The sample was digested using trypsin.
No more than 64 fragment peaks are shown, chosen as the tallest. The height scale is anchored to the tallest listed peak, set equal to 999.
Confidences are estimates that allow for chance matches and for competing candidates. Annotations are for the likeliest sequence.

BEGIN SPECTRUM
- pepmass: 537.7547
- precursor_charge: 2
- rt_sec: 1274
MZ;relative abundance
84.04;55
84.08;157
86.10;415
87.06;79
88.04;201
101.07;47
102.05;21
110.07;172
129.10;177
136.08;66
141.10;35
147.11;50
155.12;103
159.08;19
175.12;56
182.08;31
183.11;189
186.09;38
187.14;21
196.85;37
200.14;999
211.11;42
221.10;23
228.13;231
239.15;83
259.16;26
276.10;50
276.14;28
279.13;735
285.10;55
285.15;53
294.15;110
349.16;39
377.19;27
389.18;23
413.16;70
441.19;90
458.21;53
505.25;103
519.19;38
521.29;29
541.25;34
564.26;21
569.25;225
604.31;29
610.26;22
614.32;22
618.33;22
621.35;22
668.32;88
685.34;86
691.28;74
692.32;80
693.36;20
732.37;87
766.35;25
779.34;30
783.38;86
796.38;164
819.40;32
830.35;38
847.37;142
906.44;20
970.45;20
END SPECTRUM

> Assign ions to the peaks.
182.08 is y1 +Y | 279.13 is y2 +P | 691.28 is y5 +HM(+15.99)Q | 847.37 is y7 +GV | 228.13 is b2 +NL | 285.15 is b3 +G | 521.29 is b5 +VH | 668.32 is b6 +M(+15.99) | 796.38 is b7 +Q | 389.18 is y3-H2O | 783.38 is y7-CH4SO | 830.35 is y7-NH3 | 211.11 is b2-NH3 | 87.06 is a1 | 200.14 is a2 | 276.10 is internal-M(+15.99)Q | 285.10 is internal-HM(+15.99) | 294.15 is internal-GVH | 413.16 is internal-HM(+15.99)Q | 441.19 is internal-GVHM(+15.99) | 84.04 is imm Q-NH3 | 86.10 is imm L/I | 101.07 is imm Q | 110.07 is imm H | 136.08 is imm Y

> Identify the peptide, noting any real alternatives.
NLGVHM(+15.99)QPY (99%)

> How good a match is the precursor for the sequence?
We calculate m/z 537.7555, so the error is -1.5 ppm.

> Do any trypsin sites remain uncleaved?
Zero.

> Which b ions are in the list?
b2, b3, b5, b6 and b7.

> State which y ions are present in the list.
y1, y2, y5 and y7.